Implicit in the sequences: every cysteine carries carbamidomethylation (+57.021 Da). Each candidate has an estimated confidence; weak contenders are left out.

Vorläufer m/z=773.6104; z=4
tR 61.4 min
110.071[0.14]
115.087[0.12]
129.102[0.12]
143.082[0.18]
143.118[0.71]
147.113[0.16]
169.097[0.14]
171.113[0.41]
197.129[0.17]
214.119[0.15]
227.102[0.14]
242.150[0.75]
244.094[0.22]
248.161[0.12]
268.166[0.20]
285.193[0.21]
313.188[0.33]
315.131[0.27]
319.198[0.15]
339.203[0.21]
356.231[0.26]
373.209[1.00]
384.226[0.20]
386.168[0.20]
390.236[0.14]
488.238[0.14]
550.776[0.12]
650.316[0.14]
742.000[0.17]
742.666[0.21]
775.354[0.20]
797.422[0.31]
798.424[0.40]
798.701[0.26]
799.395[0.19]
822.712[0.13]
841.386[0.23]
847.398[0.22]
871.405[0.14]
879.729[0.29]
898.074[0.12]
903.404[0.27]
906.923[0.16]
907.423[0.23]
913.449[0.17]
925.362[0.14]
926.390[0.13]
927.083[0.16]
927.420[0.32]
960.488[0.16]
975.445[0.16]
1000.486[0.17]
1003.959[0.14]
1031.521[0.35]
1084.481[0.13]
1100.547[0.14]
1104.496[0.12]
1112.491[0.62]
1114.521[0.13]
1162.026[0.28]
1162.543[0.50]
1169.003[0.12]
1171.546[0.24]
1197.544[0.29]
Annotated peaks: 147.113 (y1 +K), 373.209 (y3 +PE), 488.238 (y4 +D), 847.398 (y7 +ACK), 960.488 (y8 +I), 1031.521 (y9 +A), 650.316 (y11^2+ +HM), 871.405 (y16^2+), 906.923 (y17^2+ +A), 975.445 (y18^2+ +H), 1003.959 (y19^2+ +G), 1112.491 (y21^2+ +GC), 742.000 (y21^3+), 1162.026 (y22^2+ +V), 1197.544 (y23^2+ +A), 798.701 (y23^3+), 841.386 (y25^3+ +GA), 879.729 (y26^3+ +D), 903.404 (y27^3+ +A), 927.083 (y28^3+ +A), 171.113 (b2 +GL), 242.150 (b3 +A), 313.188 (b4 +A), 384.226 (b5 +A), 129.102 (y1-H2O), 143.118 (a2), 285.193 (a4), 356.231 (a5), 115.087 (AA-CO internal), 143.082 (AA internal), 214.119 (NV internal), 227.102 (PE internal), 244.094 (ADG internal), 315.131 (AADG internal), 386.168 (DGNV internal), 110.071 (imm H), 907.423 (y17^2+ iso1), 927.420 (y28^3+ iso1)
Putative IDs: {"GLAAAADGAAVGCGHAGDGNVHMAIACKDPEK": "99%"}
Mods: only the fixed ones
Precursor error: +1.8 ppm
Cleavages seen: 20 of 31
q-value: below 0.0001
Protein match: Uncharacterized FAD-linked oxidoreductase Rv2280 (Rv2280, P9WIT1)
Neutral mass: 3090.412 Da

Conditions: Taxonomy: Mycobacterium tuberculosis H37Rv. Digestion was done with trypsin. Spectra from Orbitrap Eclipse.